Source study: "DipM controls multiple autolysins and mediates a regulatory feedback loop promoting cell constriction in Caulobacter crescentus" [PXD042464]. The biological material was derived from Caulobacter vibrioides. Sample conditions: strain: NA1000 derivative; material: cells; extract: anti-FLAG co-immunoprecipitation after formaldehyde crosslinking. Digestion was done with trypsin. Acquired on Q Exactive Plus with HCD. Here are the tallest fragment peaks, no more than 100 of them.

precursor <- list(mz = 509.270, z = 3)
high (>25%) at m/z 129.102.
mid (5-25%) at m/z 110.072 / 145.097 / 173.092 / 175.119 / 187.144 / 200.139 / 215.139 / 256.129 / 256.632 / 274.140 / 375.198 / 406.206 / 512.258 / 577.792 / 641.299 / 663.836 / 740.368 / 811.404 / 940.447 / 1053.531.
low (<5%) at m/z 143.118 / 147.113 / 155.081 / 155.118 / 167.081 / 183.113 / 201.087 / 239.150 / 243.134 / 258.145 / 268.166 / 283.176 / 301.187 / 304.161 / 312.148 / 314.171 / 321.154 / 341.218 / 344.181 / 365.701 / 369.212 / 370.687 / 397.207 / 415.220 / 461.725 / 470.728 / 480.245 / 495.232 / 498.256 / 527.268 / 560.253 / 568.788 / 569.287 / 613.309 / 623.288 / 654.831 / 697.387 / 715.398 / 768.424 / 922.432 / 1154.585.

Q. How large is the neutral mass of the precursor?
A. A neutral mass of 1524.788 Da follows from (m/z − 1.00728) × 3.

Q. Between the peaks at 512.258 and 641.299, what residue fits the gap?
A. The difference is 129.041, which corresponds to glutamate (E), residue mass 129.043.

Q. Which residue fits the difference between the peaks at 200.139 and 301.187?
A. Observed 101.048, residue mass 101.048, matched to threonine (T).

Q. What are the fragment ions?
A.
* 175.119 = y1 +R
* 304.161 = y2 +E
* 375.198 = y3 +A
* 512.258 = y4 +H
* 256.632 = y4 2+
* 641.299 = y5 +E
* 321.154 = y5 2+
* 740.368 = y6 +V
* 370.687 = y6 2+
* 811.404 = y7 +A
* 406.206 = y7 2+
* 940.447 = y8 +E
* 470.728 = y8 2+
* 1053.531 = y9 +L
* 527.268 = y9 2+
* 1154.585 = y10 +T
* 577.792 = y10 2+
* 613.309 = y11 2+ +A
* 663.836 = y12 2+ +T
* 200.139 = b2 +AK
* 301.187 = b3 +T
* 715.398 = b7
* 495.232 = y4-NH3
* 623.288 = y5-H2O
* 312.148 = y5-H2O 2+
* 922.432 = y8-H2O
* 461.725 = y8-H2O 2+
* 568.788 = y10-H2O 2+
* 654.831 = y12-H2O 2+
* 183.113 = b2-NH3
* 283.176 = b3-H2O
* 697.387 = b7-H2O
* 768.424 = b8-H2O
* 145.097 = internal TA-CO
* 155.081 = internal TA-H2O
* 173.092 = internal TA
* 187.144 = internal TL-CO
* 201.087 = internal EA
* 215.139 = internal TL
* 243.134 = internal LE
* 256.129 = internal TAT-H2O
* 274.140 = internal TAT
* 314.171 = internal LEA
* 344.181 = internal TLE
* 415.220 = internal ATLE
* 110.072 = imm(H)

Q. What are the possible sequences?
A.
1) AKTATLEAVEHAER 0.99

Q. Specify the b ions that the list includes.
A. b2, b3 and b7.